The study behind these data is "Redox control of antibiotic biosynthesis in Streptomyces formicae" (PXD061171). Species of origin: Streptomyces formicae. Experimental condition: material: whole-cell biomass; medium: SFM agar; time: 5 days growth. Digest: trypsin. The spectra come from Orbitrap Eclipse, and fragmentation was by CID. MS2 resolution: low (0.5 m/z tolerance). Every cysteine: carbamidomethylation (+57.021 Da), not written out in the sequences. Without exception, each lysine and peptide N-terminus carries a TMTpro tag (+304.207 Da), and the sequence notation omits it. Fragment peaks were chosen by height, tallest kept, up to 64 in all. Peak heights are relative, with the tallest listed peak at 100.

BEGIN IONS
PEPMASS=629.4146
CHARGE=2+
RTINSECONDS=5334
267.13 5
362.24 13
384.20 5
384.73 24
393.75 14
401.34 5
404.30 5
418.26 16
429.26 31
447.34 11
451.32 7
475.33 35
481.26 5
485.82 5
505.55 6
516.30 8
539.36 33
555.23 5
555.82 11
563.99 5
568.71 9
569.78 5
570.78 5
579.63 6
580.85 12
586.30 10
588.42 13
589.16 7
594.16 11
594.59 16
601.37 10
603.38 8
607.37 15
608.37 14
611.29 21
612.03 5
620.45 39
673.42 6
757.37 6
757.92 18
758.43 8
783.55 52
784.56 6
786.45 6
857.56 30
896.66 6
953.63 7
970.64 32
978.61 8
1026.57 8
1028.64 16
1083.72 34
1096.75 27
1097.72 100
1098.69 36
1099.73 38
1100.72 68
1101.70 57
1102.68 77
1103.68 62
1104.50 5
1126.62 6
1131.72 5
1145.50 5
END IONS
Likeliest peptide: GLPTLALLR (very high, 99%)
Elemental formula: C52[13C]7H105N13[15N]2O14
Theoretical neutral mass: 1256.8141 Da
Mass error: +0.4 ppm
Cleavages seen: 7 of 8
Species: Streptomyces formicae
Measured neutral mass: 1256.815 Da
Ion assignments:
mz,ion
401.34,y3
783.55,y7
896.66,y8
362.24,b1
475.33,b2
673.42,b4
786.45,b5
857.56,b6
970.64,b7
1083.72,b8
384.20,y3-NH3
953.63,b7-NH3
447.34,a2
758.43,a5
620.45,p-H2O 2+
784.56,y7 13C